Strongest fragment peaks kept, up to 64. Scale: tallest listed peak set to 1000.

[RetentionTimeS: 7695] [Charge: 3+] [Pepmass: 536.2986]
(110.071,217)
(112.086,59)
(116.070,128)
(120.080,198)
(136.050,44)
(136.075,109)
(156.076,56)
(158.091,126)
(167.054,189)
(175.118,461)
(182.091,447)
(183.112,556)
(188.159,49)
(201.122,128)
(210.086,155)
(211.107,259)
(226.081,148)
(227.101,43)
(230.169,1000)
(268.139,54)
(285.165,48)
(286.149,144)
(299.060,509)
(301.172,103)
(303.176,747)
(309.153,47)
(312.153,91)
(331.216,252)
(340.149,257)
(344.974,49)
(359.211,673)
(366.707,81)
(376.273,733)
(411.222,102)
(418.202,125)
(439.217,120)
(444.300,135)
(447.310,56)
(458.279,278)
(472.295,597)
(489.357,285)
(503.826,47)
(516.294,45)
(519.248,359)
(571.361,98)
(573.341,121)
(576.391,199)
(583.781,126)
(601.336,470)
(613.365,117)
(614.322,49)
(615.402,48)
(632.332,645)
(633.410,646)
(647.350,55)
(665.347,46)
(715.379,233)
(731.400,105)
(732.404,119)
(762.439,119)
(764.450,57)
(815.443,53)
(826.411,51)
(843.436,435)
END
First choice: [TMT6plex]-ELENQMGSLK[TMT6plex], 0.99
Modifications: a TMT 6/10/11-plex tag on the N-terminus and a TMT 6/10/11-plex tag on K10 | Theoretical neutral mass: 1605.8802 Da | Precursor error: -3.9 ppm | Bonds covered: 9 of 9 | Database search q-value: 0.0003 | Source protein: Sarcolemmal membrane-associated protein (Slmap, P0C219) | Residues: 747-756 | Precursor neutral mass: 1605.874 Da | Order taken from the database: none
Explained peaks: 230.17: cleaved tag; 331.22: a1; 359.21: b1; 376.27: y1; 444.30: a2; 472.30: b2; 489.36: y2; 573.34: a3; 576.39: y3; 601.34: b3; 615.40: y4-18; 633.41: y4; 715.38: b4; 764.45: y5; 815.44: a5; 826.41: b5-17; 843.44: b5

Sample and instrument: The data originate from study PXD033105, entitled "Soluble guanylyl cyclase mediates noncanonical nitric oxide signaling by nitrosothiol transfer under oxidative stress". Species in the dataset: Mus musculus and Rattus norvegicus. The peptides come from proteins digested with trypsin. Spectra from Q Exactive HF.